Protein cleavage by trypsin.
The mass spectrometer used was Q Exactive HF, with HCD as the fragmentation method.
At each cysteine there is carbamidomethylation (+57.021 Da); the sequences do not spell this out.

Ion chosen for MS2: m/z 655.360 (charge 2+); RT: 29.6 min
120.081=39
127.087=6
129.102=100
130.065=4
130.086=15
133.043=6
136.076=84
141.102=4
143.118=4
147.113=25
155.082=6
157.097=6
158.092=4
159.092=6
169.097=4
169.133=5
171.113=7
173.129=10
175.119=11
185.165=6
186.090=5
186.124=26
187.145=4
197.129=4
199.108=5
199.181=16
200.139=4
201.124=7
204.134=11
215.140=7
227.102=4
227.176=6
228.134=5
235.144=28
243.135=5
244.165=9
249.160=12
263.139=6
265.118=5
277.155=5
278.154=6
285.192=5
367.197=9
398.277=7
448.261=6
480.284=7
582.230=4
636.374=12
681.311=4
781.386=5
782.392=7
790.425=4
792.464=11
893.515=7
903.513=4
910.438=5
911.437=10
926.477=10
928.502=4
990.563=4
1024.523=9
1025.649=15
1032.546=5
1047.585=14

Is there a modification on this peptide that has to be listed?
No modification to report.

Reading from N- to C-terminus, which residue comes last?
It is lysine (K).

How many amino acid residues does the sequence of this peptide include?
Residue count: 13.

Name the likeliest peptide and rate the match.
VYGPTGVGVLYGK
Assignment confidence: 99%

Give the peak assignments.
129.102 -> y(1)-H2O; 130.086 -> y(1)-NH3; 136.076 -> Y immonium; 147.113 -> y(1); 186.124 -> y(2)-H2O; 204.134 -> y(2); 235.144 -> a(2); 263.139 -> b(2); 367.197 -> y(3); 480.284 -> y(4); 636.374 -> y(6); 792.464 -> y(8); 893.515 -> y(9); 990.563 -> y(10); 1047.585 -> y(11)
Looks chimeric with: VGKLEFADGLMK (2+, m/z 654.35): 157.097 -> b(2); 278.154 -> y(2); 285.192 -> b(3); 398.277 -> b(4); 448.261 -> y(4); 910.438 -> y(8)